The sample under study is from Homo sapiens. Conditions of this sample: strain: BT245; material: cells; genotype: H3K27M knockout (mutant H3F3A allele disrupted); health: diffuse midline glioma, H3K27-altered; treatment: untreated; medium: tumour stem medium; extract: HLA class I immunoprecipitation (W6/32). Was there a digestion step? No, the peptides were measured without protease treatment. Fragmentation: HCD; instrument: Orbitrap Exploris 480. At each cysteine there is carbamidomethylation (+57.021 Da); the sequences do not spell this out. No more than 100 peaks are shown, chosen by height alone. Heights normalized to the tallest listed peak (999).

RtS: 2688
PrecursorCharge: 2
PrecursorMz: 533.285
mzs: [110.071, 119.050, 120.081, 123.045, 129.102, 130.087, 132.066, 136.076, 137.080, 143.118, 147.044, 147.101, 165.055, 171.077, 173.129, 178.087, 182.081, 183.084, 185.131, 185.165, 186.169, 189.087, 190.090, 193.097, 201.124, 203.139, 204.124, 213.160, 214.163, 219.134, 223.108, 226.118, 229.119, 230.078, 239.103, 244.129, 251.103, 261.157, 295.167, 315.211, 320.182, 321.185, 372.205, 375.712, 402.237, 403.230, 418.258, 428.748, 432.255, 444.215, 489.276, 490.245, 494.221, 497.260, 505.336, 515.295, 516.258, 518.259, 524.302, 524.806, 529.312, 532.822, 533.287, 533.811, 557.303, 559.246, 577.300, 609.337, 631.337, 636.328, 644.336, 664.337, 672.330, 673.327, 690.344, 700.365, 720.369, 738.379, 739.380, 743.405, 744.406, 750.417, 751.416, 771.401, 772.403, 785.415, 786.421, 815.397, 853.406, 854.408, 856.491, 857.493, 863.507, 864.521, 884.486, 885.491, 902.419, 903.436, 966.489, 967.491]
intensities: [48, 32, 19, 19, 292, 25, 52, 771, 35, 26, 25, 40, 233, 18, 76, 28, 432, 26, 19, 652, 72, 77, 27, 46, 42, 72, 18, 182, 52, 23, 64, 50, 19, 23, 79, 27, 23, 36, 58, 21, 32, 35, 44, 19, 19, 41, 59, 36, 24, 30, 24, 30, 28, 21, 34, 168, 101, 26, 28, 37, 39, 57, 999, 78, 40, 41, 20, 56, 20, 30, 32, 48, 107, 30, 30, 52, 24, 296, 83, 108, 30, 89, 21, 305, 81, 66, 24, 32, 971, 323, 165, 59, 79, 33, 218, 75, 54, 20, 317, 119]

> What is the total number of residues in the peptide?
Residues: 9.

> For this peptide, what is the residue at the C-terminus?
Y (tyrosine).

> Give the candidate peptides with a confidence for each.
VLDERSALY, confident, 99%

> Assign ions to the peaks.
533.287 -> prec(2+), 853.406 -> y7, 136.076 -> immonium Y, 185.165 -> a2, 182.081 -> y1, 854.408 -> y7 isotope, 966.489 -> y8, 771.401 -> b7, 738.379 -> y6, 884.486 -> b8, 213.160 -> b2, 856.491 -> a8, 967.491 -> y8 isotope, 743.405 -> a7, 739.380 -> y6 isotope, 772.403 -> b7 isotope, 885.491 -> b8 isotope, 186.169 -> a2 isotope, 857.493 -> a8 isotope, 295.167 -> y2, 609.337 -> y5, 700.365 -> b6, 214.163 -> b2 isotope, 201.124 -> internal-LD-CO, 137.080 -> immonium Y isotope, 744.406 -> a7 isotope, 183.084 -> y1 isotope, 720.369 -> y6-H2O, 229.119 -> internal-LD, 185.131 -> internal-AL

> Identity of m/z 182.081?
The ion y1 accounts for m/z 182.081: the last residue (Y), charge 1+.